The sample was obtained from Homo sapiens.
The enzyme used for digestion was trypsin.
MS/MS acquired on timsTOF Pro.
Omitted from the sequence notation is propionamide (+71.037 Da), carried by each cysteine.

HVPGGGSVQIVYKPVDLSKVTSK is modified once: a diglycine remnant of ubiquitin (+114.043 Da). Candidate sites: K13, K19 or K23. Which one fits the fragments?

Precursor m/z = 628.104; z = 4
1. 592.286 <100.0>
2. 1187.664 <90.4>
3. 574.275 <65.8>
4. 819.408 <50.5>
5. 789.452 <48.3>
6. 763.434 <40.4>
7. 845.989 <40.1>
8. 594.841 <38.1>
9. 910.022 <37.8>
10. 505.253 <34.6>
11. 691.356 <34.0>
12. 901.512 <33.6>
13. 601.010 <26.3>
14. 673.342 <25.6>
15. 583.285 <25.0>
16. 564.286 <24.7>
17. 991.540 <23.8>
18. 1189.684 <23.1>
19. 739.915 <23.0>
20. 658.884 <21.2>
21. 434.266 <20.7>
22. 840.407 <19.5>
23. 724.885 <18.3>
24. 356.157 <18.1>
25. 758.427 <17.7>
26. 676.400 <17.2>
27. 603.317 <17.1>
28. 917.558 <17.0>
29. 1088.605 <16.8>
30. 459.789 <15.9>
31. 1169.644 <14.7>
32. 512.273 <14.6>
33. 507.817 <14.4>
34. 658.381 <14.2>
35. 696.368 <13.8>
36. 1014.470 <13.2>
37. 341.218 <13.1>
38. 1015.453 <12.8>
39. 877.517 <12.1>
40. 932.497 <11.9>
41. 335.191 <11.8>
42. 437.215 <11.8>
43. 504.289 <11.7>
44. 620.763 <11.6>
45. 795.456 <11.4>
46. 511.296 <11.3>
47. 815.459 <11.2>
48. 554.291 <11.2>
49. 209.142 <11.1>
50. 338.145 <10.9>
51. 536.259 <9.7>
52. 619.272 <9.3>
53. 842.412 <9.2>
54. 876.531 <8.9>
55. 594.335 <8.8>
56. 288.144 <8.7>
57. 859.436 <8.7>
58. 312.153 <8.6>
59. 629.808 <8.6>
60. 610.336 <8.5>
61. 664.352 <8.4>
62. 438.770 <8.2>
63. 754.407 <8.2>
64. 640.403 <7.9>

Modified at K19: HVPGGGSVQIVYKPVDLSK(gg)VTSK. The site that agrees with y_3 at 335.191 and y_4 at 434.266 is K19 and not K23. The observation of y_6 at 763.434, y_8 at 991.540 and y_10 at 1187.664 is consistent with K19 and inconsistent with K13.

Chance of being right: 0.90
Assigned peaks:
- a_2, 209.142
- int(PVD), 312.153
- y_3, 335.191
- int(VQI), 341.218
- int(PGGGS), 356.157
- y_4, 434.266
- y_7²⁺, 438.770
- b_6, 505.253
- int(PVDLS), 512.273
- a_7, 564.286
- b_7-H2O, 574.275
- b_7, 592.286
- y_10²⁺, 594.335
- y_11²⁺, 658.381
- y_11²⁺ iso1, 658.884
- b_8-H2O, 673.342
- y_5, 676.400
- b_8, 691.356
- y_12²⁺, 739.915
- int(PVDLSK(gg)), 754.407
- y_21³⁺, 758.427
- y_6, 763.434
- y_13²⁺, 789.452
- b_9, 819.408
- y_14²⁺, 845.989
- y_7, 876.531
- y_15-NH3²⁺, 901.512
- y_15²⁺, 910.022
- b_10, 932.497
- y_8, 991.540
- y_20²⁺, 1088.605
- y_10-H2O, 1169.644
- y_10, 1187.664